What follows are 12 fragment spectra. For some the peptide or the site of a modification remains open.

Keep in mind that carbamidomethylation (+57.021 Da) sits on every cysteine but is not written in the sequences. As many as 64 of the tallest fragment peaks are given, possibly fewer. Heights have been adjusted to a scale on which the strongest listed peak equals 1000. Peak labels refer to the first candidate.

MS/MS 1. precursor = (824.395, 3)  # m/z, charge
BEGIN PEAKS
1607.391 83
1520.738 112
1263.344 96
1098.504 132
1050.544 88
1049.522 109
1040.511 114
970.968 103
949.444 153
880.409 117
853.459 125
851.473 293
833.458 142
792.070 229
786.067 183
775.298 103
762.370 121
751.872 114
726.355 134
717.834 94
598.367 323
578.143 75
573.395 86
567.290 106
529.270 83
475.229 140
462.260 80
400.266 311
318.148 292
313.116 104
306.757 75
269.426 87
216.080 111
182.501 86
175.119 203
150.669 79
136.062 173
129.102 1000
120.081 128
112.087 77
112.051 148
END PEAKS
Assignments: no ion series assigned
Call: no reliable match

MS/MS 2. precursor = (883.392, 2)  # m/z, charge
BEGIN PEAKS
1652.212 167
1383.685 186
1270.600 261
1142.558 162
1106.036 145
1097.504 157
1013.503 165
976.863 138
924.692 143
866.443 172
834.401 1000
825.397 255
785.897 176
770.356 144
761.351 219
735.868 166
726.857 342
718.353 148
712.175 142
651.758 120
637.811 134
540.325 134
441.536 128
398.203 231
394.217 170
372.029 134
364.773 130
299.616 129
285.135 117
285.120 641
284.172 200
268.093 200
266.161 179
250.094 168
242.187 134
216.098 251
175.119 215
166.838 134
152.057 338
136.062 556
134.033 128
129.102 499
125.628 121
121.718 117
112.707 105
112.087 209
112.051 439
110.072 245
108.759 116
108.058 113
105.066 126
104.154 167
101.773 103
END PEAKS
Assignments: precursor-98^2 = 834.401, b_3-98 = 285.120, y_1-18 = 129.102, y_12-98^2 = 726.857, y_10 = 1270.600, b_2 = 216.098, imm(H) = 110.072, b_4-98 = 398.203, b_13-98^2 = 761.351, y_2 = 284.172, y_11 = 1383.685, y_2-18 = 266.161, y_7-18 = 866.443, y_3-18 = 394.217, y_8 = 1013.503, y_4 = 540.325
Call: SQS(ph)IEQESQEKQHK
P(correct): 0.90
Close rivals: S(ph)QSIEQESQEKQHK, 0.05
Modified residues: phosphorylation on S3
Molecular formula: C68H113N22O31P
Calculated monoisotopic mass: 1764.7680 Da
Explained intensity: 44%
From protein: Pre-mRNA-splicing factor 38B (PRPF38B, Q5VTL8)
Taxon: Homo sapiens
Order taken from the database: S1-Q2, E5-Q6, E7-E10, K11-Q12, H13-K14

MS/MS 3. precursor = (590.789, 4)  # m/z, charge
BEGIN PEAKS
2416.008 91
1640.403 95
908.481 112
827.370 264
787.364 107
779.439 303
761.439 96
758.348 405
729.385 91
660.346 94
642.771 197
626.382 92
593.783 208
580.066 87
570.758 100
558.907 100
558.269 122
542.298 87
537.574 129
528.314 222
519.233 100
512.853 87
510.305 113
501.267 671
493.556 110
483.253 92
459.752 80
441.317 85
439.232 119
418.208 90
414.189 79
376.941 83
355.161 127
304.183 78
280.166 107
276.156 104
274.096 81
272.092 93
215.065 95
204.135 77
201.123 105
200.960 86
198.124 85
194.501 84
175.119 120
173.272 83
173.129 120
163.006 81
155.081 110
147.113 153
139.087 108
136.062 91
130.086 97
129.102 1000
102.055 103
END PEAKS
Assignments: no ion series assigned
Call: no reliable match

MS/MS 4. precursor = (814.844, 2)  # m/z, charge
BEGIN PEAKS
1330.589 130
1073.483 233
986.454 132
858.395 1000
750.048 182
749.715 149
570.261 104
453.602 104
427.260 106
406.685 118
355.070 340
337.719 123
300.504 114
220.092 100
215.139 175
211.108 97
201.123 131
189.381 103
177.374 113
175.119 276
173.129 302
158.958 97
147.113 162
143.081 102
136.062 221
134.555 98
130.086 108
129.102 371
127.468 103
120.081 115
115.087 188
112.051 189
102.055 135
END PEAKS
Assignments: no ion series assigned
Call: unassigned

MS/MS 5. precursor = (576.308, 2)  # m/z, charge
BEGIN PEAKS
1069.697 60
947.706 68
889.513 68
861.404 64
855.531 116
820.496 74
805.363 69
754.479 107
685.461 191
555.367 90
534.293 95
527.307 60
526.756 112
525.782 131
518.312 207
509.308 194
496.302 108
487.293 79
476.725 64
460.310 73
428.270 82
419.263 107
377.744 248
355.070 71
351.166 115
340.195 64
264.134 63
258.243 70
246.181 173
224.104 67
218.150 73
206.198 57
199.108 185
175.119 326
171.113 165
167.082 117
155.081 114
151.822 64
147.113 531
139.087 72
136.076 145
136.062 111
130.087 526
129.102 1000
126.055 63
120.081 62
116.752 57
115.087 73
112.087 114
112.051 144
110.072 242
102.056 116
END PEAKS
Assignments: y_1-18 = 129.102, y_1 = 147.113, y_1-17 = 130.087, y_7-98^2 = 377.744, y_6 = 685.461, b_2 = 199.108, y_2 = 246.181, a_2 = 171.113, y_9^2 = 525.782, y_8-98 = 855.531, y_7-98 = 754.479, y_8-98^2 = 428.270, y_4 = 460.310
Call: TPTS(ph)PKTLVK
P(correct): 0.98
Modified residues: phosphorylation on S4
Molecular formula: C48H87N12O18P
Calculated monoisotopic mass: 1150.5999 Da
Explained intensity: 47%
From protein: Tight junction protein 1 (TJP1, Q07157)
Taxon: Homo sapiens
Order taken from the database: T3-S4, P5-K6, T7-L8

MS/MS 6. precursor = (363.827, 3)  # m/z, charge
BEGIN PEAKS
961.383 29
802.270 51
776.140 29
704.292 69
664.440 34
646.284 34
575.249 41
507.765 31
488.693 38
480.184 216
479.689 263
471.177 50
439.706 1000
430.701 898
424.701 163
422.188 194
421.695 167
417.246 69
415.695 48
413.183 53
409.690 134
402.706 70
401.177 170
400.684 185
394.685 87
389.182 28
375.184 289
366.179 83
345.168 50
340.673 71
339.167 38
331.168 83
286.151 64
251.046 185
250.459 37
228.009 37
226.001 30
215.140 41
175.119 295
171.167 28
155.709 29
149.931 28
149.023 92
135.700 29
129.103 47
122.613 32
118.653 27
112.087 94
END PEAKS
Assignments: no ion series assigned
Call: no peptide assigned

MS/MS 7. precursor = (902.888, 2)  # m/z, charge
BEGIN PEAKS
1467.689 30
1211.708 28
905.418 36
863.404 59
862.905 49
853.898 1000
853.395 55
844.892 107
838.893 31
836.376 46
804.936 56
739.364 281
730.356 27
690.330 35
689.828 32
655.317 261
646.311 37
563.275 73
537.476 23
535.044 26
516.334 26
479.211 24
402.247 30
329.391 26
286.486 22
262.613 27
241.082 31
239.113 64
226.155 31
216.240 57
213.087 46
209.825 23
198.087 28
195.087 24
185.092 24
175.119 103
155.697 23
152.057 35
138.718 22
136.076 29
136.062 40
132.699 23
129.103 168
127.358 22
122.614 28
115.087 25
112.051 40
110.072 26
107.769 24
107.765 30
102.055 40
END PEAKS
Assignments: no ion series assigned
Call: no confident match

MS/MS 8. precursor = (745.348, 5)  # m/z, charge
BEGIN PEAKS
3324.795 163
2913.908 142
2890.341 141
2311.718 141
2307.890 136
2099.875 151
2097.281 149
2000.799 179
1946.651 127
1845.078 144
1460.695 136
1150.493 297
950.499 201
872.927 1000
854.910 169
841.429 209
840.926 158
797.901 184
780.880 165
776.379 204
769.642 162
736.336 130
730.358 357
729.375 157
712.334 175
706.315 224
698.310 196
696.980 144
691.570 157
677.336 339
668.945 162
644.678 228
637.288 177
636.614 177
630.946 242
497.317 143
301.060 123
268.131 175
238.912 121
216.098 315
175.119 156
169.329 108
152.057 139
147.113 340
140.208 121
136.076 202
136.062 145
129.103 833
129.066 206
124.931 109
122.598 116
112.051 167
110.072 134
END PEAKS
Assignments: no ion series assigned
Call: unidentified

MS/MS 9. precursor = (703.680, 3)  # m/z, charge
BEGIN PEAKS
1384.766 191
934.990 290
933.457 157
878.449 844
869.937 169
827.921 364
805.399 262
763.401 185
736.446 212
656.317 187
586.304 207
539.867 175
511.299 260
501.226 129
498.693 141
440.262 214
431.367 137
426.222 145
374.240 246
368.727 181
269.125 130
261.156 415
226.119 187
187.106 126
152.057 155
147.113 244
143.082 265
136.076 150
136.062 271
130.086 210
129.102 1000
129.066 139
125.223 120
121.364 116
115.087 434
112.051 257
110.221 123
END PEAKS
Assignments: no ion series assigned
Call: not identified

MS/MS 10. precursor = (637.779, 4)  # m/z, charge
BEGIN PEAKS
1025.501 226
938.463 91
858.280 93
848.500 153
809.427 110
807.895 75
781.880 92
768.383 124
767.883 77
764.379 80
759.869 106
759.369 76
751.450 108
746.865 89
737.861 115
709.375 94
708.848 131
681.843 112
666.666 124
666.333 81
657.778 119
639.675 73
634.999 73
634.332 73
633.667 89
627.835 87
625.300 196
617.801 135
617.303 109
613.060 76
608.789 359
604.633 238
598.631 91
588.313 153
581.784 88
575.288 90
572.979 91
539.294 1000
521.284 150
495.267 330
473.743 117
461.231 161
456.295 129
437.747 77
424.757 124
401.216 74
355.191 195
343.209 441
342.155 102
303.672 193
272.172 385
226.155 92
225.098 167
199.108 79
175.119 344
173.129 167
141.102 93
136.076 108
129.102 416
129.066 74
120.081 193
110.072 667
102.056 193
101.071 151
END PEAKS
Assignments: imm(H) = 110.072, y_3 = 343.209, y_1 = 175.119, y_9 = 1025.501, y_11^2 = 625.300, imm(F) = 120.081, imm(E) = 102.056, imm(Q) = 101.071, y_4 = 456.295, y_12^2 = 681.843, y_7 = 809.427, b_3 = 342.155, b_7 = 858.280, y_14^2 = 781.880, y_8 = 938.463, y_10^2 = 581.784
Call: FGHS(ph)SFDQAEISHSESEHLPAR
P(correct): 0.50
Close rivals: FGHSS(ph)FDQAEISHSESEHLPAR, 0.45
From protein: Large subunit GTPase 1 homolog (LSG1, Q9H089)
Taxon: Homo sapiens

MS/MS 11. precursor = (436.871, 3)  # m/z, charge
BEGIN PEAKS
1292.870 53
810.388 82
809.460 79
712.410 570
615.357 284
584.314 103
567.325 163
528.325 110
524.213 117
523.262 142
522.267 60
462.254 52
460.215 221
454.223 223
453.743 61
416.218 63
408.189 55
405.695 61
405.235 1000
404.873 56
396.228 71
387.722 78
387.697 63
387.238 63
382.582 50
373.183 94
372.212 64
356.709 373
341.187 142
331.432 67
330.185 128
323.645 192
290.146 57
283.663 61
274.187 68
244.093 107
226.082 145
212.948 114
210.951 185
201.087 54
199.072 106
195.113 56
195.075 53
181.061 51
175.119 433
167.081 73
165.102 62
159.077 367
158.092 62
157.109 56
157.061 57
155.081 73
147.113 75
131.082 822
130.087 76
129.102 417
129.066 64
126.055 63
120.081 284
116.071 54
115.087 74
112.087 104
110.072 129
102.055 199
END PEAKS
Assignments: y_8-98^2 = 405.235, a_2 = 131.082, y_7-98 = 712.410, y_1-18 = 129.102, y_7-98^2 = 356.709, b_2 = 159.077, y_6-98 = 615.357, y_8^2 = 454.223, imm(E) = 102.055, internal EN-18 = 226.082, y_5-98 = 528.325, internal EN = 244.093, imm(R-17) = 112.087, y_7 = 810.388, y_8-98 = 809.460, y_1-17 = 130.087, y_1 = 147.113, y_7^2 = 405.695, internal PP = 195.113, internal AE = 201.087, y_9-98^2 = 462.254
Call: SAENPPSGS(ph)VRK
P(correct): 0.65
Close rivals: SAENPPS(ph)GSVRK, 0.30
From protein: Mortality factor 4-like protein 2 (MORF4L2, Q15014)
Taxon: Homo sapiens

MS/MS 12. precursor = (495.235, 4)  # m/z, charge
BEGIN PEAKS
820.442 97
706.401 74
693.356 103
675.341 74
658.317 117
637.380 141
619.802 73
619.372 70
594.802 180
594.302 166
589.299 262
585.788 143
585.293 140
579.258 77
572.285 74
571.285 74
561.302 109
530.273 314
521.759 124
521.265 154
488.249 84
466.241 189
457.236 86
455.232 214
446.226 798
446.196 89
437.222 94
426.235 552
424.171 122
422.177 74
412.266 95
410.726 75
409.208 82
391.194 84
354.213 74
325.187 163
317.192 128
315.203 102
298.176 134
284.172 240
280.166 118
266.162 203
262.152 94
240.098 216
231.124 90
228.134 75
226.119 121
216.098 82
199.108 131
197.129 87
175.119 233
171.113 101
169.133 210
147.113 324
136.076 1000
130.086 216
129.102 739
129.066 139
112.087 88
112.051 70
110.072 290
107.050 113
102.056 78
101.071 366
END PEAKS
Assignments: imm(Y) = 136.076, y_1-18 = 129.102, b_4 = 426.235, imm(Q) = 101.071, y_1 = 147.113, imm(H) = 110.072, b_5 = 589.299, y_2 = 284.172, y_1-17 = 130.086, y_2-18 = 266.162, internal PVQ = 325.187, y_5 = 637.380, b_3 = 298.176, b_2 = 199.108, b_3-18 = 280.166, b_6-18 = 658.317, a_5 = 561.302, a_2 = 171.113, y_7-98 = 820.442, y_3 = 412.266, y_4-17^2 = 262.152, internal PVQY = 488.249, internal VQY = 391.194, b_4-17 = 409.208, y_9-17^2 = 579.258, y_7-98^2 = 410.726, b_5-18 = 571.285, internal PQK = 354.213, y_6-98 = 706.401
Call: TPVQYSQQQNS(ph)PQKHK
P(correct): 0.99
Modified residues: phosphorylation on S11
Molecular formula: C81H129N26O30P
Calculated monoisotopic mass: 1976.9106 Da
Explained intensity: 54%
From protein: Proliferation marker protein Ki-67 (MKI67, P46013)
Taxon: Homo sapiens
Order taken from the database: T1-P2, S6-S11, P12-Q13

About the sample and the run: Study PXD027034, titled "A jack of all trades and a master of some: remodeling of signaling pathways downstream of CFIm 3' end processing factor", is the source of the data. organism=Homo sapiens. For these measurements the instrument was Q Exactive HF.